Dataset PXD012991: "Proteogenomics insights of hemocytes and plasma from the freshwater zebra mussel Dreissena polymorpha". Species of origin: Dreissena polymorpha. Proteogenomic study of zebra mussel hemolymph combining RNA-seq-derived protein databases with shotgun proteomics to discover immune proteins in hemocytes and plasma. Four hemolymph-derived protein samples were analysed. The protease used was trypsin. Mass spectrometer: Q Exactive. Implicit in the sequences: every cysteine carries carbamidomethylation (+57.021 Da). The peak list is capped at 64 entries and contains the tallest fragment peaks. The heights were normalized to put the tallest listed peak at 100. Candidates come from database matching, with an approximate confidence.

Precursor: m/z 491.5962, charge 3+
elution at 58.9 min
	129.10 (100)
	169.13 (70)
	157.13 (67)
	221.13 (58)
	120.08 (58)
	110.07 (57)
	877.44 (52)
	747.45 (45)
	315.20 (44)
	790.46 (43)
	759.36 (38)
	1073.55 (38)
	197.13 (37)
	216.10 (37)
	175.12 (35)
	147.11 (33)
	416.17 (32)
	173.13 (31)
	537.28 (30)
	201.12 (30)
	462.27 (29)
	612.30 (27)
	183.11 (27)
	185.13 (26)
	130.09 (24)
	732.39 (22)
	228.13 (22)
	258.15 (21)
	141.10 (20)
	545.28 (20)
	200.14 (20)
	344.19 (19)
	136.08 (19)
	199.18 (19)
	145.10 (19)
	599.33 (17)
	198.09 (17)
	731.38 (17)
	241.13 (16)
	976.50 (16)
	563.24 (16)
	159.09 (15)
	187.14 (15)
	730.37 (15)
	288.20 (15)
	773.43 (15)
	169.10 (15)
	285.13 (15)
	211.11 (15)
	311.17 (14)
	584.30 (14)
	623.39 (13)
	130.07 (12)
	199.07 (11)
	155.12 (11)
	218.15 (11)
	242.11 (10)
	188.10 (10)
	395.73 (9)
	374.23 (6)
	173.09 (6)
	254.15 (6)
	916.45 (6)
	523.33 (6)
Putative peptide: INTAPVFMHFPAK (99%)
Modifications: none
Elemental formula: C70H105N17O16S
Matched intensity: 46%
Bond coverage: 10 of 12
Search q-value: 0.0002
Stretches of unproven order: I1-N2, T3-A4
Assigned peaks: 110.07 [H immonium]; 120.08 [F immonium]; 129.10 [y1-H2O]; 130.09 [y1-NH3]; 147.11 [y1]; 200.14 [a2]; 201.12 [y2-NH3]; 211.11 [b2-NH3]; 218.15 [y2]; 228.13 [b2]; 311.17 [b3-H2O]; 315.20 [y3]; 344.19 [internal-PVF]; 416.17 [internal-FMH]; 462.27 [y4]; 537.28 [y9 2+]; 563.24 [internal-FMHF]; 599.33 [y5]; 612.30 [internal-PVFMH]; 730.37 [y6]; 759.36 [internal-PVFMHF]; 877.44 [y7]; 976.50 [y8]; 1073.55 [y9]